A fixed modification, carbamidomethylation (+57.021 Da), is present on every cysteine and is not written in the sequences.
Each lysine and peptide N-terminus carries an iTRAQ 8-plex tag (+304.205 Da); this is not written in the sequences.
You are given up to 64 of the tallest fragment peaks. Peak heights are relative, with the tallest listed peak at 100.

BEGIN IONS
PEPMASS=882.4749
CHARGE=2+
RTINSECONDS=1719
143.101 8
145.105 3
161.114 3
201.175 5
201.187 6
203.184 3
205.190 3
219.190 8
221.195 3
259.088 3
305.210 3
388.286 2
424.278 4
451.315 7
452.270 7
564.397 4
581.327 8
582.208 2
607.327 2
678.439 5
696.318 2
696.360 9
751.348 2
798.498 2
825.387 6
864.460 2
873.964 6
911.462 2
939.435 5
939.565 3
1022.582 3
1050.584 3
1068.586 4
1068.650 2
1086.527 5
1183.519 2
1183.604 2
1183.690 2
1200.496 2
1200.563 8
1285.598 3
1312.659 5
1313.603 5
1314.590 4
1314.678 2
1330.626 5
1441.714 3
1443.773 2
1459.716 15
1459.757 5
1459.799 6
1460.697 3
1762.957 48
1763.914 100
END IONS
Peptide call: FEDENFNLK, probability 99%
Modifications: only the fixed ones; Chemical formula: C66[13C]14H122N18[15N]2O24; Calculated monoisotopic mass: 1762.9351 Da; Mass error: +0.1 ppm; Matched intensity: 26%; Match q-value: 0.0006
Fragment annotation: 305.210: intact tag; 424.278: a1; 451.315: y1; 452.270: b1; 564.397: y2; 581.327: b2; 678.439: y3; 696.360: b3; 825.387: b4; 873.964: p-17^2; 939.435: b5; 939.565: y5; 1050.584: y6-18; 1068.586: y6; 1183.519: b7-17; 1183.604: y7; 1200.563: b7; 1312.659: y8; 1313.603: b8

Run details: The sample analysed here came from Arachis hypogaea. Recorded for this sample: run type: fraction series; material: shell; extract: high-pH reversed-phase peptide fraction; itraq channels: mixed treatment conditions. Digestion of the proteins employed trypsin. Instrument used: TripleTOF 5600.